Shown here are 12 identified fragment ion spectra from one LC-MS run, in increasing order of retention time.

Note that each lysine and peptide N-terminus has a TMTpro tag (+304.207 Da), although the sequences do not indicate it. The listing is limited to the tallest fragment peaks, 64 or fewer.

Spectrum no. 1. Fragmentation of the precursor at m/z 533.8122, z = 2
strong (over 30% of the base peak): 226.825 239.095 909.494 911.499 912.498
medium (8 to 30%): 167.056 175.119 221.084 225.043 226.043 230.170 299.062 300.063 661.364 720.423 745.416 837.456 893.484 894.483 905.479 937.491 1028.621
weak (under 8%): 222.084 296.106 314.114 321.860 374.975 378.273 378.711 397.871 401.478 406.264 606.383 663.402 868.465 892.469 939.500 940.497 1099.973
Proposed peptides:
  TISGGTAR (prob. 90%)
Precursor error: -0.4 ppm
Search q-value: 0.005
Ions assigned: 175.119 -> y1, 406.264 -> b1, 606.383 -> b3, 661.364 -> y7, 663.402 -> b4, 720.423 -> b5

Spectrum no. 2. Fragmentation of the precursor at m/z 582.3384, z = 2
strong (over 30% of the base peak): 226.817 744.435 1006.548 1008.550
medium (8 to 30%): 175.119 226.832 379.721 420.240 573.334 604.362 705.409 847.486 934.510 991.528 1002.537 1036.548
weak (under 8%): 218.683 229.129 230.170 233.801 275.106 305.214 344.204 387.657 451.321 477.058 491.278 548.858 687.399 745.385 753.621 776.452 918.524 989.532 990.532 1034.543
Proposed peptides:
  DALTAAAAR (prob. 99%)
Precursor error: -0.7 ppm
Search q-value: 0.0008
Ions assigned: 175.119 -> y1, 229.129 -> y2-NH3, 305.214 -> cleaved tag, 420.240 -> b1, 491.278 -> b2, 573.334 -> precursor-H2O²⁺, 604.362 -> b3, 687.399 -> b4-H2O, 705.409 -> b4, 744.435 -> y8, 776.452 -> b5, 847.486 -> b6, 918.524 -> b7

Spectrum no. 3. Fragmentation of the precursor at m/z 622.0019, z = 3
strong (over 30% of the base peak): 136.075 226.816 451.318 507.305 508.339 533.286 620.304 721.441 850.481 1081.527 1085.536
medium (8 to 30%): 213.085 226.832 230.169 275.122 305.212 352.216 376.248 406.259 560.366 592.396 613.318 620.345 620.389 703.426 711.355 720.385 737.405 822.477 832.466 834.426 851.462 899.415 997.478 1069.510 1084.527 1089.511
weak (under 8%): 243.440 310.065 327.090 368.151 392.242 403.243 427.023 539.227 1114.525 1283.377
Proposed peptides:
  TTITEYNNDGK (prob. 99%)
Precursor error: -1.7 ppm
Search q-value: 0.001
Ions assigned: 136.075 -> Imm-Y, 305.212 -> cleaved tag, 406.259 -> b1, 451.318 -> y1, 507.305 -> b2, 508.339 -> y2, 592.396 -> a3, 620.389 -> b3, 703.426 -> b4-H2O, 720.385 -> y4-NH3, 721.441 -> b4, 737.405 -> y4, 832.466 -> b5-H2O, 834.426 -> y5-NH3, 850.481 -> b5, 851.462 -> y5, 997.478 -> y6-NH3

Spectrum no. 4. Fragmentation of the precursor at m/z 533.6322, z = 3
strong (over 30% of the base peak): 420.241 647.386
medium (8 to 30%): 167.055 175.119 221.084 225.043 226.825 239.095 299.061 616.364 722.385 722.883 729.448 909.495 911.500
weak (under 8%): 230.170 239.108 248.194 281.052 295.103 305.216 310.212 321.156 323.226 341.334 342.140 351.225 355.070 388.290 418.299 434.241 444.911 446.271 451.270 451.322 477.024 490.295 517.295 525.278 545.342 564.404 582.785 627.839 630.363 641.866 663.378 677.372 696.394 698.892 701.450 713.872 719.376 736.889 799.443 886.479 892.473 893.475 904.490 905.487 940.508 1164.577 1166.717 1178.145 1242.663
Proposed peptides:
  LDYSDRVTVAR (prob. 90%)
Precursor error: -0.1 ppm
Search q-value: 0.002
Ions assigned: 175.119 -> y1, 305.216 -> cleaved tag, 351.225 -> y6²⁺, 418.299 -> b1, 446.271 -> y4, 525.278 -> y9-NH3²⁺, 545.342 -> y5, 582.785 -> y10-NH3²⁺, 627.839 -> b8²⁺, 677.372 -> b9²⁺, 696.394 -> b3, 701.450 -> y6, 799.443 -> y7-NH3, 886.479 -> y8-NH3, 1164.577 -> y10-NH3

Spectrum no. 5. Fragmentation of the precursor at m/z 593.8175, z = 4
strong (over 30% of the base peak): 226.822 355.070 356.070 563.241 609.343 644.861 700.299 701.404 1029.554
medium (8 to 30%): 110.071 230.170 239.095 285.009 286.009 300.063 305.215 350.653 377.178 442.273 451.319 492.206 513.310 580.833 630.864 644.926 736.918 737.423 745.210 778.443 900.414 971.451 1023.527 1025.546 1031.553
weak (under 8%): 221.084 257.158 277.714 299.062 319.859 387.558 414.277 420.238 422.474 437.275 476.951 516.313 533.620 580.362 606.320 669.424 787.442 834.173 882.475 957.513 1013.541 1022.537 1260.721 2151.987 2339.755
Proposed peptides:
  RIEAVTGEGAIATVHADSDR (prob. 99%)
Precursor error: -0.3 ppm
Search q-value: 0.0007
Ions assigned: 110.071 -> Imm-H, 305.215 -> cleaved tag, 350.653 -> y6²⁺, 377.178 -> y3, 437.275 -> b5²⁺, 492.206 -> y4, 516.313 -> b7²⁺, 563.241 -> y5, 580.833 -> b8²⁺, 609.343 -> b9²⁺, 644.861 -> b10²⁺, 700.299 -> y6, 701.404 -> b11²⁺, 736.918 -> b12²⁺, 737.423 -> b12²⁺ isotope, 778.443 -> b13-H2O²⁺, 787.442 -> b13²⁺, 900.414 -> y8, 971.451 -> y9

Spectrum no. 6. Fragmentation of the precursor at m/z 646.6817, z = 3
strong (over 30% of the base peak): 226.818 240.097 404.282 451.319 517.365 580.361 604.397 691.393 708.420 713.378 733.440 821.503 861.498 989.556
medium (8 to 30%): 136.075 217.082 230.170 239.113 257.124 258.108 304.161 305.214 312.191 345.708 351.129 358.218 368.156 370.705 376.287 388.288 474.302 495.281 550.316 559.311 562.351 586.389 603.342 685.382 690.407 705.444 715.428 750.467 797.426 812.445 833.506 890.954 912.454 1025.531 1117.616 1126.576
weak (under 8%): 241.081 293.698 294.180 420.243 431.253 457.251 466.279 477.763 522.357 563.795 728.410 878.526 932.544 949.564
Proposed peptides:
  TSGYVTLDGHEVVTR (prob. 90%)
Precursor error: +2.8 ppm
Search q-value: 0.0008
Ions assigned: 136.075 -> Imm-Y, 305.214 -> cleaved tag, 370.705 -> y6²⁺, 474.302 -> y4, 550.316 -> b3, 563.795 -> y10²⁺, 603.342 -> y5, 685.382 -> a4, 713.378 -> b4, 797.426 -> y7, 812.445 -> b5, 912.454 -> y8, 1025.531 -> y9, 1126.576 -> y10
Probable second peptide in the scan: VISEQQQIQEK (3+, m/z 646.71): 451.319 -> y1, 517.365 -> b2, 580.361 -> y2, 604.397 -> b3, 708.420 -> y3, 733.440 -> b4, 821.503 -> y4, 861.498 -> b5, 949.564 -> y5, 989.556 -> b6, 1117.616 -> b7

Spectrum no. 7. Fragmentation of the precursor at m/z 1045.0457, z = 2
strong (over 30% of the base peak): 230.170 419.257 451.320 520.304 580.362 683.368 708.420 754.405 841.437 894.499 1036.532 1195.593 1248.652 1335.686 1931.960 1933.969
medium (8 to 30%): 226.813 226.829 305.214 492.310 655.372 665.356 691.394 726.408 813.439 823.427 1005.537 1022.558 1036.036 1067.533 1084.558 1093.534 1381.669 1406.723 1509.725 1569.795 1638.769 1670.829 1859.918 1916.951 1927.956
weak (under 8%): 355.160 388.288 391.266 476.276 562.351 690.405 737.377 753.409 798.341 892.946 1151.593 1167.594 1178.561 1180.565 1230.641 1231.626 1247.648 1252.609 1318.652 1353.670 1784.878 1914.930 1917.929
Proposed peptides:
  NTYASPEQWQEK (prob. 99%)
Precursor error: -0.2 ppm
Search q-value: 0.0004
Ions assigned: 305.214 -> cleaved tag, 355.160 -> int PEQ, 391.266 -> a1, 419.257 -> b1, 451.320 -> y1, 492.310 -> a2, 520.304 -> b2, 562.351 -> y2-H2O, 580.362 -> y2, 655.372 -> a3, 665.356 -> b3-H2O, 683.368 -> b3, 690.405 -> y3-H2O, 691.394 -> y3-NH3, 708.420 -> y3, 726.408 -> a4, 737.377 -> b4-NH3, 754.405 -> b4, 798.341 -> int PEQWQE, 813.439 -> a5, 823.427 -> b5-H2O, 841.437 -> b5, 894.499 -> y4, 1005.537 -> y5-NH3, 1022.558 -> y5, 1036.036 -> precursor-H2O²⁺, 1036.532 -> precursor-NH3²⁺, 1067.533 -> b7, 1151.593 -> y6, 1167.594 -> a8, 1178.561 -> b8-NH3, 1195.593 -> b8, 1230.641 -> y7-H2O, 1231.626 -> y7-NH3, 1248.652 -> y7, 1318.652 -> y8-NH3, 1335.686 -> y8, 1353.670 -> a9, 1381.669 -> b9, 1406.723 -> y9, 1509.725 -> b10, 1569.795 -> y10, 1638.769 -> b11, 1670.829 -> y11

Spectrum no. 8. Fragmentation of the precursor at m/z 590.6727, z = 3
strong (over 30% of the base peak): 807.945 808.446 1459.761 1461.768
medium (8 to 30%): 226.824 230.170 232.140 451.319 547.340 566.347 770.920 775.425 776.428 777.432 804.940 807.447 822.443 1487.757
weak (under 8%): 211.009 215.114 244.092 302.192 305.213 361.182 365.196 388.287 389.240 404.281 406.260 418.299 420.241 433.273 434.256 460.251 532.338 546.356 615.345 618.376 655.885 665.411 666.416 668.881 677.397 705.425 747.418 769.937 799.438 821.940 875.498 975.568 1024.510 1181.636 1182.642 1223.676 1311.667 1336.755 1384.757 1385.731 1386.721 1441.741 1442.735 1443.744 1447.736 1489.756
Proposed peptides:
  EIAEKMVEGR (prob. 90%)
Precursor error: -2.2 ppm
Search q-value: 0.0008
Ions assigned: 215.114 -> y2-NH3, 232.140 -> y2, 305.213 -> cleaved tag, 361.182 -> y3, 406.260 -> a1, 434.256 -> b1, 460.251 -> y4, 547.340 -> b2, 618.376 -> b3, 655.885 -> b6²⁺, 668.881 -> y9²⁺, 747.418 -> b4, 769.937 -> b8²⁺, 1223.676 -> y8, 1336.755 -> y9

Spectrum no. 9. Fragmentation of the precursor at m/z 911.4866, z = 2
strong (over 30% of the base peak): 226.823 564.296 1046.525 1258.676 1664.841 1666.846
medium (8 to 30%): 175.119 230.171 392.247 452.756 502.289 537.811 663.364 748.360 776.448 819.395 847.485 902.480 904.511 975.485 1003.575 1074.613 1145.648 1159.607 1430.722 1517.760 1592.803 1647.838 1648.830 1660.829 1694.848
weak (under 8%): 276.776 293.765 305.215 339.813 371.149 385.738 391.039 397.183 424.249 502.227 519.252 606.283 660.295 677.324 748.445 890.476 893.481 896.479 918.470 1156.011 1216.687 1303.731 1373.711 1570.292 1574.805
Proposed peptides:
  SGDVLAGVAAASSQER (prob. 99%)
Precursor error: +1.8 ppm
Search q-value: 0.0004
Ions assigned: 175.119 -> y1, 305.215 -> cleaved tag, 392.247 -> b1, 502.227 -> y4-NH3, 519.252 -> y4, 564.296 -> b3, 606.283 -> y5, 660.295 -> y6-NH3, 663.364 -> b4, 677.324 -> y6, 748.360 -> y7, 776.448 -> b5, 819.395 -> y8, 847.485 -> b6, 902.480 -> precursor-H2O²⁺, 904.511 -> b7, 918.470 -> y9, 975.485 -> y10, 1003.575 -> b8, 1046.525 -> y11, 1074.613 -> b9, 1145.648 -> b10, 1159.607 -> y12, 1216.687 -> b11, 1258.676 -> y13, 1373.711 -> y14, 1430.722 -> y15, 1647.838 -> b15, 1648.830 -> b15 isotope

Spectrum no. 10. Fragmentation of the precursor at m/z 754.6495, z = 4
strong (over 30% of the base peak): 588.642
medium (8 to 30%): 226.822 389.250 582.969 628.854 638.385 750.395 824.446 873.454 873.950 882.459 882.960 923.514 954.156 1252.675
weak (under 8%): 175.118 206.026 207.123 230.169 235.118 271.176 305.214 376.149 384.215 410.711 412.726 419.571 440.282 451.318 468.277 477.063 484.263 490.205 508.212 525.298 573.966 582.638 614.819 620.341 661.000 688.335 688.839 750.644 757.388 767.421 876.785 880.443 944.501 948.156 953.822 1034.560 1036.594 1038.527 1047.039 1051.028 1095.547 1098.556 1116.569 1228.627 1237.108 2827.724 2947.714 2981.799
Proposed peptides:
  YGLEGVITDPHTGDRRPLTEDTLR (prob. 99%)
Precursor error: -1.9 ppm
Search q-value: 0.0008
Ions assigned: 175.118 -> y1, 207.123 -> int PH-CO, 235.118 -> int PH, 271.176 -> y2-NH3, 305.214 -> cleaved tag, 389.250 -> y3, 419.571 -> y10³⁺, 440.282 -> a1, 468.277 -> b1, 508.212 -> int PHTGD, 525.298 -> b2, 588.642 -> y15³⁺, 620.341 -> y10-NH3²⁺, 628.854 -> y10²⁺, 638.385 -> b3, 750.395 -> y20³⁺, 767.421 -> b4, 824.446 -> b5, 873.454 -> y15-H2O²⁺, 873.950 -> y15-NH3²⁺, 880.443 -> b14²⁺, 882.459 -> y15²⁺, 882.960 -> y15²⁺ isotope, 923.514 -> b6, 944.501 -> y8, 1036.594 -> b7, 1038.527 -> y18-NH3²⁺, 1047.039 -> y18²⁺, 1116.569 -> y20-NH3²⁺, 1252.675 -> b9

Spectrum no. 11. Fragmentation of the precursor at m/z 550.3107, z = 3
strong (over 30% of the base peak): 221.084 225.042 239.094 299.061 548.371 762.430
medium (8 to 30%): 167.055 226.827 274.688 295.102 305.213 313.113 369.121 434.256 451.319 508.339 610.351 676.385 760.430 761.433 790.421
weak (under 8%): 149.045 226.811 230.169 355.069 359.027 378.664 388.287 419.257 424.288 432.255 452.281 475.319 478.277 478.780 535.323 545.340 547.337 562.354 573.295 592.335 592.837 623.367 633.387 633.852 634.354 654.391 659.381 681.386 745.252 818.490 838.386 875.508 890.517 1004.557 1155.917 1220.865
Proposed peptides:
  EIENVTNITGVR (prob. 90%)
Precursor error: -0.8 ppm
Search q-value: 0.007
Ions assigned: 305.213 -> cleaved tag, 432.255 -> y4, 434.256 -> b1, 545.340 -> y5, 547.337 -> b2, 659.381 -> y6, 676.385 -> b3, 760.430 -> y7, 790.421 -> b4
Probable second peptide in the scan: VASAEIEVPK (3+, m/z 551.00): 451.319 -> y1, 475.319 -> b2, 548.371 -> y2, 562.354 -> b3, 633.387 -> b4, 762.430 -> b5, 875.508 -> b6, 1004.557 -> b7

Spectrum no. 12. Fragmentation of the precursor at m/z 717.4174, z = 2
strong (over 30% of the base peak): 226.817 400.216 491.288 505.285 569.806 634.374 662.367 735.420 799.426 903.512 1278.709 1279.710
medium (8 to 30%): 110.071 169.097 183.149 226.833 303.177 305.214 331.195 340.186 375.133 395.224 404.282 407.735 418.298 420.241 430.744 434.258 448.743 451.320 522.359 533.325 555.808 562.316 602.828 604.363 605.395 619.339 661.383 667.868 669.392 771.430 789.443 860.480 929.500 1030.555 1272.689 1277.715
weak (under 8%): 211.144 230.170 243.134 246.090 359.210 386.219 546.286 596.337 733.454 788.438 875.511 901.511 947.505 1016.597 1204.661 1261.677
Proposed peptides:
  VEAITAIEQR (prob. 90%)
Precursor error: -0.5 ppm
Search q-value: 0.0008
Ions assigned: 303.177 -> y2, 305.214 -> cleaved tag, 404.282 -> b1, 533.325 -> b2, 604.363 -> b3, 901.511 -> y8, 1030.555 -> y9
Probable second peptide in the scan: LTDTPAIVSTDADEM(ox)STQM(ox)AK (4+, m/z 717.11): 451.320 -> y1, 522.359 -> y2, 634.374 -> b3, 669.392 -> y3, 735.420 -> b4, 903.512 -> b6, 1016.597 -> b7

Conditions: Enzyme used for proteolysis: trypsin. Acquisition instrument: Orbitrap Fusion Lumos.